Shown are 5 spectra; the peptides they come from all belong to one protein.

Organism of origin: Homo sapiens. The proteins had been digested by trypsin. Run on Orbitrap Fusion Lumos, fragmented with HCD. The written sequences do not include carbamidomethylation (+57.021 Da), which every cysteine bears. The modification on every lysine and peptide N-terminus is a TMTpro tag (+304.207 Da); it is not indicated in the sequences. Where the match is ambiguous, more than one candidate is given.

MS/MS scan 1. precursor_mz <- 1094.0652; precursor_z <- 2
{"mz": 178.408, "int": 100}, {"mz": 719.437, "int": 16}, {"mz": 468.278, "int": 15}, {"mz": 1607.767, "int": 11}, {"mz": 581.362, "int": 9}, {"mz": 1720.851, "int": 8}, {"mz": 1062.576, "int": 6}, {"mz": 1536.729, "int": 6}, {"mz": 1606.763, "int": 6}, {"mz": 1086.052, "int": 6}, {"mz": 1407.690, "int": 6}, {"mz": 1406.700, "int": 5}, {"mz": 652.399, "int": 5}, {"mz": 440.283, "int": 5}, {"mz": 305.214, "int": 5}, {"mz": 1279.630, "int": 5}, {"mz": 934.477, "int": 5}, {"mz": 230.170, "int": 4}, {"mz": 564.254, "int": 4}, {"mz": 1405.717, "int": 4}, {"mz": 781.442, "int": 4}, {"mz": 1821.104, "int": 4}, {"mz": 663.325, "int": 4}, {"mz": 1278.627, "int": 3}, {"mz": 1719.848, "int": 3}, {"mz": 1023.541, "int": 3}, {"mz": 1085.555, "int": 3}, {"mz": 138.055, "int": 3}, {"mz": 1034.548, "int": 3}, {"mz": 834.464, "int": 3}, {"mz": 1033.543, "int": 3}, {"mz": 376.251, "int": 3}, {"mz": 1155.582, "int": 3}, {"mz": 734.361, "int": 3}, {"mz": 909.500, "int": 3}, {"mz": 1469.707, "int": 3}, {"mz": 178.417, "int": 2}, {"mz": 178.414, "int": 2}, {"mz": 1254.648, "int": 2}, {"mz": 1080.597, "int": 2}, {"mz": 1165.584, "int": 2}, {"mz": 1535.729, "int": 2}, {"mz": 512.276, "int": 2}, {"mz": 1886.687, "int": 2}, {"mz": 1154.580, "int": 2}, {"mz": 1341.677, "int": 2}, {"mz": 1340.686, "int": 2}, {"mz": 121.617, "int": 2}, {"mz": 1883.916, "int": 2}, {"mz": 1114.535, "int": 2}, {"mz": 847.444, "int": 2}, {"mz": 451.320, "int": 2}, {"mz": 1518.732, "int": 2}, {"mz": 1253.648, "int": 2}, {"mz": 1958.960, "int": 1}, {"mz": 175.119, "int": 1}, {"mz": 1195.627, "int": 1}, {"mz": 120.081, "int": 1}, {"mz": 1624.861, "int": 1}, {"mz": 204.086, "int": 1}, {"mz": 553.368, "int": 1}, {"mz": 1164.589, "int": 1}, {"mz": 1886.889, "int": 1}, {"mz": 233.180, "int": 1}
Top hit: YIAEQNMVSIAVGCATR (confidence 99%)
Explained peaks: 175.119 y1, 305.214 whole tag, 440.283 a1, 468.278 b1, 553.368 a2, 564.254 y5, 581.362 b2, 652.399 b3, 663.325 y6, 734.361 y7, 781.442 b4, 847.444 y8, 909.500 b5, 934.477 y9, 1023.541 b6, 1033.543 y10, 1034.548 y10 M+1, 1085.555 prec-NH3(2+), 1086.052 prec-NH3(2+) M+1, 1154.580 b7, 1155.582 b7 M+1, 1164.589 y11, 1253.648 b8, 1254.648 b8 M+1, 1278.627 y12, 1279.630 y12 M+1, 1340.686 b9, 1535.729 y14, 1606.763 y15, 1607.767 y15 M+1, 1719.848 y16

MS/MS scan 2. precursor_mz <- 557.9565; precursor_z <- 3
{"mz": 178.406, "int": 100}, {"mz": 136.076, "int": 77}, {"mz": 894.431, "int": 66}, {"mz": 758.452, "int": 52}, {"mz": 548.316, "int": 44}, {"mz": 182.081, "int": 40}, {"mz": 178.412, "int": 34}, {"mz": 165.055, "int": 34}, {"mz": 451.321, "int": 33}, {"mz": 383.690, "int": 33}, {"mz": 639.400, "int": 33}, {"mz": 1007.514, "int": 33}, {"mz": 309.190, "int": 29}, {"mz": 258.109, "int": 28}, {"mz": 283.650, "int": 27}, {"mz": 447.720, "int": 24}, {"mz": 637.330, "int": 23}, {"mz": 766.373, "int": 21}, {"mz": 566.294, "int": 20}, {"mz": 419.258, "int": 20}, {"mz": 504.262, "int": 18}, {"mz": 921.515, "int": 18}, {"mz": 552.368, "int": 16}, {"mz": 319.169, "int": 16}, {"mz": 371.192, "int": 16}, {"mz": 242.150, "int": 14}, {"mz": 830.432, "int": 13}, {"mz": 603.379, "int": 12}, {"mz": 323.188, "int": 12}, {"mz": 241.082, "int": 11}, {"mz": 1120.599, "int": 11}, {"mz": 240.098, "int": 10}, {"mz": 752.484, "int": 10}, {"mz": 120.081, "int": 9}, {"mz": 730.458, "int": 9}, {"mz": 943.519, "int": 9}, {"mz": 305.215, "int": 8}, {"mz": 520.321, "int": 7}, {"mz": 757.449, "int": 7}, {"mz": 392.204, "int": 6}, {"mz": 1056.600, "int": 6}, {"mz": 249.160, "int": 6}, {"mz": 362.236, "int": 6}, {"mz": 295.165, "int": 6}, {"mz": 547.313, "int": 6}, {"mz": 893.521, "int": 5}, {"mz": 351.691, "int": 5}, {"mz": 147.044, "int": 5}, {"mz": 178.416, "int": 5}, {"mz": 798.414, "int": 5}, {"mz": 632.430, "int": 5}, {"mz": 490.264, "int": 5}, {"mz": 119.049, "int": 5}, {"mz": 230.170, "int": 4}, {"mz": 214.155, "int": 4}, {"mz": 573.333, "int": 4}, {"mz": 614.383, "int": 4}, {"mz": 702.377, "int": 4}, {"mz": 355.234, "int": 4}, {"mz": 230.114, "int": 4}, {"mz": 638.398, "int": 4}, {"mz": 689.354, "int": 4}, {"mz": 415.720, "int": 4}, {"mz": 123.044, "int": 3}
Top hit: NM[Oxidation]AEQIIQEIY (confidence 99%)
Explained peaks: 136.076 Imm-Y, 182.081 y1, 295.165 y2, 305.215 whole tag, 355.234 internal-QII, 371.192 internal-EQI, 419.258 b1, 566.294 b2, 573.333 b3-CH4SO, 637.330 b3, 702.377 b4-CH4SO, 766.373 b4, 830.432 b5-CH4SO, 894.431 b5, 943.519 b6-CH4SO, 1007.514 b6, 1056.600 b7-CH4SO, 1120.599 b7

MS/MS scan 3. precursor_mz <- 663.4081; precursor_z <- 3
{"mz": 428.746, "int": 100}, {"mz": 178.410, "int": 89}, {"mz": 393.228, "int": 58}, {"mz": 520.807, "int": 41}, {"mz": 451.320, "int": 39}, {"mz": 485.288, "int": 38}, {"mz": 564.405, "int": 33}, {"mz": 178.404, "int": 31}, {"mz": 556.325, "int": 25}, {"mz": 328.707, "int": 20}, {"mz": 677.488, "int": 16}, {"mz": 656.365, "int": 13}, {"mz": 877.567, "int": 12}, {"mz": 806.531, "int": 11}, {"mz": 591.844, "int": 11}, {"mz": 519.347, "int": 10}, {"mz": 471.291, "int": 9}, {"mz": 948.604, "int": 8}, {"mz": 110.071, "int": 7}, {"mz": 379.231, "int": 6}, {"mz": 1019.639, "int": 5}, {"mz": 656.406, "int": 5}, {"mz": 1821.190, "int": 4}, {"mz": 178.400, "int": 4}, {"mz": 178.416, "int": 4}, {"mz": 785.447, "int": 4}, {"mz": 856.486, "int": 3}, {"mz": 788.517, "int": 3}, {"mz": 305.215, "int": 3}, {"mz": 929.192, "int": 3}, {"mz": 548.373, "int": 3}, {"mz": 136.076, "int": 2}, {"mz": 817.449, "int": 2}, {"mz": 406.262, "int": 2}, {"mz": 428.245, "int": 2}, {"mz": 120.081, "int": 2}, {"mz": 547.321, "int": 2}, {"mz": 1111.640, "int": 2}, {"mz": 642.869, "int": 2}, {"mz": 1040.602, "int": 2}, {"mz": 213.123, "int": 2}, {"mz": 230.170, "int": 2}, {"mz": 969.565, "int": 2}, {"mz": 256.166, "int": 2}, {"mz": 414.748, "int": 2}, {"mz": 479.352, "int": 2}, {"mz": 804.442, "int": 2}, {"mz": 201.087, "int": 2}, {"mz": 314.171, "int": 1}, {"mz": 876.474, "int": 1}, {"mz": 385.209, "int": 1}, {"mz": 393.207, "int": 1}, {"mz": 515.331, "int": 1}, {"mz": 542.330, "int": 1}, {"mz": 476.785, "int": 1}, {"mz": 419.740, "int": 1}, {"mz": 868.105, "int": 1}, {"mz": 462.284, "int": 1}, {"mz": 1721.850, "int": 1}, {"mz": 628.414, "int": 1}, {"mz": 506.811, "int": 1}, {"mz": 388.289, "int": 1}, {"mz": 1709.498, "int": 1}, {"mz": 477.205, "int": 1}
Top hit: TLHEALAAAELLK (confidence 99%)
Explained peaks: 110.071 Imm-H, 201.087 internal-EA, 256.166 internal-ALA, 305.215 whole tag, 314.171 internal-EAL, 328.707 b3(2+), 385.209 internal-EALA, 393.228 b4(2+), 406.262 b1, 419.740 b5-H2O(2+), 428.746 b5(2+), 451.320 y1, 485.288 b6(2+), 519.347 b2, 520.807 b7(2+), 547.321 b8-H2O(2+), 556.325 b8(2+), 564.405 y2, 591.844 b9(2+), 628.414 a3, 656.365 b10(2+), 656.406 b3, 677.488 y3, 785.447 b4, 788.517 y4-H2O, 806.531 y4, 856.486 b5, 877.567 y5, 948.604 y6, 969.565 b6, 1019.639 y7, 1040.602 b7, 1111.640 b8

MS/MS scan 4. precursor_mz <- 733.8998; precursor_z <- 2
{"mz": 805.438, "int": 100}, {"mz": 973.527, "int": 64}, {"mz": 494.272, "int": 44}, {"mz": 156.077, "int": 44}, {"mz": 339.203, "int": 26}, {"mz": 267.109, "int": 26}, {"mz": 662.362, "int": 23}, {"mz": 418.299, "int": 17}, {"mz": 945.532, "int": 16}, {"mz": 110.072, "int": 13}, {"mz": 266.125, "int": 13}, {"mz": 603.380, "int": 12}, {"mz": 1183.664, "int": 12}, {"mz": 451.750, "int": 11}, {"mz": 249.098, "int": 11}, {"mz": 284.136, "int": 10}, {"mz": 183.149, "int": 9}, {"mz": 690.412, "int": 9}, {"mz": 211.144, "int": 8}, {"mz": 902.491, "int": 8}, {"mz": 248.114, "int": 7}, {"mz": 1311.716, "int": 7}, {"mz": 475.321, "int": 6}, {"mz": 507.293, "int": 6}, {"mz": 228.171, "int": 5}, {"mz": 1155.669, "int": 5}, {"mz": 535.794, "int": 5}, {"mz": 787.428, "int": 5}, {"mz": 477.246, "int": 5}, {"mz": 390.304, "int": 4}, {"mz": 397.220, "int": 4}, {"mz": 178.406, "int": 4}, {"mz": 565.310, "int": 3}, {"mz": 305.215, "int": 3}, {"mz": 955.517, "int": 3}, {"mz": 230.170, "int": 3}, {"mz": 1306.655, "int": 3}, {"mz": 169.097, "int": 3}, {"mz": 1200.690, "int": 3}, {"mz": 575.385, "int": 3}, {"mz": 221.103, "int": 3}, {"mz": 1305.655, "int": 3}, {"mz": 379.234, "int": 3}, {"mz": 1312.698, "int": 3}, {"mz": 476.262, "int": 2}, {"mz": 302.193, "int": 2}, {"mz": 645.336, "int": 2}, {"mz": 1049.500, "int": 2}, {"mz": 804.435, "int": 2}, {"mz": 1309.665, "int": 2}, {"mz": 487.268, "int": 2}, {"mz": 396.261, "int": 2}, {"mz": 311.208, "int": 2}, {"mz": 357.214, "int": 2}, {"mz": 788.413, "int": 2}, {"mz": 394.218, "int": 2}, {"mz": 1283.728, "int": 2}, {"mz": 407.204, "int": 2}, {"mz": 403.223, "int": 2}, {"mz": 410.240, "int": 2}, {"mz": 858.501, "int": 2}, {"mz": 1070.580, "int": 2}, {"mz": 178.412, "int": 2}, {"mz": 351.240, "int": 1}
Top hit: LGQSDPAPLQH (confidence 99%)
Explained peaks: 110.072 Imm-H, 156.077 y1, 169.097 internal-PA, 183.149 internal-PL-CO, 211.144 internal-PL, 266.125 y2-H2O, 267.109 y2-NH3, 284.136 y2, 305.215 whole tag, 339.203 internal-PLQ, 379.234 internal-PAPL, 390.304 a1, 397.220 y3, 410.240 internal-APLQ, 418.299 b1, 475.321 b2, 476.262 y4-H2O, 477.246 y4-NH3, 494.272 y4, 507.293 internal-PAPLQ, 565.310 y5, 575.385 a3, 603.380 b3, 645.336 y6-NH3, 662.362 y6, 690.412 b4, 787.428 b5-H2O, 788.413 b5-NH3, 805.438 b5, 902.491 b6, 945.532 a7, 955.517 b7-H2O, 973.527 b7, 1049.500 y10, 1070.580 b8, 1155.669 a9, 1183.664 b9, 1283.728 a10, 1311.716 b10

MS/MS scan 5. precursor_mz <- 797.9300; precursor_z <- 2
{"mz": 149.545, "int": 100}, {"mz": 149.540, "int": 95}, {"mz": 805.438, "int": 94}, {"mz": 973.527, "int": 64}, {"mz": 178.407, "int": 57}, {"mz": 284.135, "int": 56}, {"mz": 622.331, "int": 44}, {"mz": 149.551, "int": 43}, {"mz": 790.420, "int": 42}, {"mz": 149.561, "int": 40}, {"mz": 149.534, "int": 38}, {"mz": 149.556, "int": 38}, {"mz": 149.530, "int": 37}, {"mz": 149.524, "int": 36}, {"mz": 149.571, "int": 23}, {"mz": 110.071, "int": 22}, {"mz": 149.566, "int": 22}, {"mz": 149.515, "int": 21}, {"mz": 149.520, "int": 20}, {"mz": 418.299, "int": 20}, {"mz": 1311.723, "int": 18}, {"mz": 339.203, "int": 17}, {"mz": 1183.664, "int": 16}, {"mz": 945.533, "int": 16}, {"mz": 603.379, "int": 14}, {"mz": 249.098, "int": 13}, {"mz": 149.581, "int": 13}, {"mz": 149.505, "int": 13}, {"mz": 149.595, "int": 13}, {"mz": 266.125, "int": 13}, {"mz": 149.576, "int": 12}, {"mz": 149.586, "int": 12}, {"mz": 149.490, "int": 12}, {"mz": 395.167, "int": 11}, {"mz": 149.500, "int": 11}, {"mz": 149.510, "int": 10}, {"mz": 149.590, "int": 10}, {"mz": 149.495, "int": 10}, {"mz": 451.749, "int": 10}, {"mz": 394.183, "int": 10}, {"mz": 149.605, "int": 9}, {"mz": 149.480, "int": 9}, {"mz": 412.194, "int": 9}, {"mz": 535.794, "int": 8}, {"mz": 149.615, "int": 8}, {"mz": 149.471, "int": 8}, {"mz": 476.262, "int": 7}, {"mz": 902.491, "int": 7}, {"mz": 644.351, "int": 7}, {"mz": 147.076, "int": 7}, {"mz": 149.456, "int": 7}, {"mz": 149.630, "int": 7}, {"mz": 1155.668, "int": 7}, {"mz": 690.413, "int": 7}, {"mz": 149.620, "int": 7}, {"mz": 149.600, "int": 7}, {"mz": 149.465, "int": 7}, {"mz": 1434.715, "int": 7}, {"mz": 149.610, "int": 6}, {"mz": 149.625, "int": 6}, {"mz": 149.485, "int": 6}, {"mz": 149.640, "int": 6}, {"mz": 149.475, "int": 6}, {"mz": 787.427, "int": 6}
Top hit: LGQSDPAPLQHQ (confidence 99%)
Explained peaks: 110.071 Imm-H, 147.076 y1, 266.125 y2-H2O, 284.135 y2, 339.203 internal-PLQ, 394.183 y3-H2O, 395.167 y3-NH3, 412.194 y3, 418.299 b1, 476.262 internal-PLQH, 603.379 b3, 622.331 y5, 644.351 internal-PAPLQH, 690.413 b4, 787.427 b5-H2O, 790.420 y7, 805.438 b5, 902.491 b6, 945.533 a7, 973.527 b7, 1155.668 a9, 1183.664 b9, 1311.723 b10

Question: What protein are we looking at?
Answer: Transketolase (TKT, P29401).

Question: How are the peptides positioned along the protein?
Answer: LGQSDPAPLQH (187-197), LGQSDPAPLQHQ (187-198), NMAEQIIQEIY (265-275), YIAEQNMVSIAVGCATR (363-379), TLHEALAAAELLK (511-523).

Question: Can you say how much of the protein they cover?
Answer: 9% coverage, from 53 of 623 residues.